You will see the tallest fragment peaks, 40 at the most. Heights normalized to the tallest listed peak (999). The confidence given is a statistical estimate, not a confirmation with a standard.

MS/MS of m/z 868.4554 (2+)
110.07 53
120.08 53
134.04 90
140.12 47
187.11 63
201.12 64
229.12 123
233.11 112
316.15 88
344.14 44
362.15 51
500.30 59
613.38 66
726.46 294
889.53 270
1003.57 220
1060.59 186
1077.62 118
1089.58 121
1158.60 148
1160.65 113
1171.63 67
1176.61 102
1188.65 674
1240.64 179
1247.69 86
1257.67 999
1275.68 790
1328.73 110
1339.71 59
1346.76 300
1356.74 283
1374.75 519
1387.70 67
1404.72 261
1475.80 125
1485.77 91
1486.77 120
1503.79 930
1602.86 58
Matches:
  VPFRILYNGQSVEVD (near certain, 99%)
Modifications: none; Calculated mass: 1734.8941 Da; Precursor error: +1.2 ppm; Intensity explained: 85%; Bonds covered: 11 of 14; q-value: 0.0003; Organism: Bos taurus; Stretches of unproven order: V1-R4
Assignments:
110.07 53 n/a
120.08 53 imm. F
134.04 90 y1
140.12 47 n/a
187.11 63 internal SV
201.12 64 internal VE-CO
229.12 123 internal VE
233.11 112 y2
316.15 88 internal SVE
344.14 44 y3-H2O
362.15 51 y3
500.30 59 b4
613.38 66 b5
726.46 294 b6
889.53 270 b7
1003.57 220 b8
1060.59 186 b9
1077.62 118 n/a
1089.58 121 n/a
1158.60 148 n/a
1160.65 113 a10
1171.63 67 b10-NH3
1176.61 102 n/a
1188.65 674 b10
1240.64 179 n/a
1247.69 86 a11
1257.67 999 b11-H2O
1275.68 790 b11
1328.73 110 n/a
1339.71 59 n/a
1346.76 300 a12
1356.74 283 b12-H2O
1374.75 519 b12
1387.70 67 n/a
1404.72 261 n/a
1475.80 125 a13
1485.77 91 b13-H2O
1486.77 120 b13-NH3
1503.79 930 b13
1602.86 58 b14

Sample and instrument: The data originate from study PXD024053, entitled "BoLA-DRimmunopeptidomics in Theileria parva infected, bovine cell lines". The sample originates from Bos taurus. Data were acquired on peptides that had not been treated with a protease.